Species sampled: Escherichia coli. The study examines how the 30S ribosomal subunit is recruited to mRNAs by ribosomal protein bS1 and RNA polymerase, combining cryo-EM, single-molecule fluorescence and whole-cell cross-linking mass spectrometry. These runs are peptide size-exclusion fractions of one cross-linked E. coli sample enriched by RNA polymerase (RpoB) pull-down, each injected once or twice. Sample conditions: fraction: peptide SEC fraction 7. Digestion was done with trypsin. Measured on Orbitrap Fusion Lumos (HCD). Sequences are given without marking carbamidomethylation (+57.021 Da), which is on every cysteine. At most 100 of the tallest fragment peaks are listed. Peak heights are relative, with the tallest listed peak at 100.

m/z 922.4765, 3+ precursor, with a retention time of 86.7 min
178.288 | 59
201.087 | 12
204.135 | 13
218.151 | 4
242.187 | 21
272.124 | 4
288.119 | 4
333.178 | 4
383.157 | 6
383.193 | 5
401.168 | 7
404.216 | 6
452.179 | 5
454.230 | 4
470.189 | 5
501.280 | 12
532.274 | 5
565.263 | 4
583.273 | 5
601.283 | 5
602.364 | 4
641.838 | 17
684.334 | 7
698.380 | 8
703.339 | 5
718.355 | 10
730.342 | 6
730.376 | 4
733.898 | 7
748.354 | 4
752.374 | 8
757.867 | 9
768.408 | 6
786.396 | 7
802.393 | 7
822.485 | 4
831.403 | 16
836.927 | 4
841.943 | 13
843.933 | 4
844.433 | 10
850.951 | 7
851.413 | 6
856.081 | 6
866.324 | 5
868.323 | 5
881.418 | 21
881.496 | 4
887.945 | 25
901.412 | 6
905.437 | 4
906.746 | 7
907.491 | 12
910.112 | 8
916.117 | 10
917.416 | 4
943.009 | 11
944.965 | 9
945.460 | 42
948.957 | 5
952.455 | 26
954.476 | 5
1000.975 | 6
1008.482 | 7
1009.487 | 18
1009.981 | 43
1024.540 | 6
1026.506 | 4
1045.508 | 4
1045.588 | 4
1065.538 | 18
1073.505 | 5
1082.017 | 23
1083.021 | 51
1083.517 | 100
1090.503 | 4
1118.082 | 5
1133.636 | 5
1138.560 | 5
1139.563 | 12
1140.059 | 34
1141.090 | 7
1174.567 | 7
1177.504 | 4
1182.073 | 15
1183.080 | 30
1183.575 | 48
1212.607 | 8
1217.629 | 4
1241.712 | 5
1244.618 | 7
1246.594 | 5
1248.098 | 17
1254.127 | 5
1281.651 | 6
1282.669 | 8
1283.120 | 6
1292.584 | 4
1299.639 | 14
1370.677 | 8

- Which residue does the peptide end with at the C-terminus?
  The residue is lysine (K).

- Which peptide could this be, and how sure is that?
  {"GVALREPVTTEELASFIAYWQAEGK": 0.99}

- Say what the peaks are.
  952.455 (y8), 881.418 (y7), 1065.538 (y9), 641.838 (b12++), 1299.639 (y11), 841.943 (b16-H2O++), 204.135 (y2), 907.491 (b17++), 943.009 (b18++), 718.355 (y6), 698.380 (b13++), 1370.677 (y12), 1212.607 (y10), 1282.669 (b12), 733.898 (b14++), 850.951 (b16++), 1281.651 (b23++), 404.216 (y4), 1024.540 (b19++), 768.408 (b15-H2O++), 532.274 (y5), 333.178 (y3), 822.485 (b8)

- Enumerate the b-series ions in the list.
  b8, b12, b13, b14, b16, b17, b18, b19 and b23.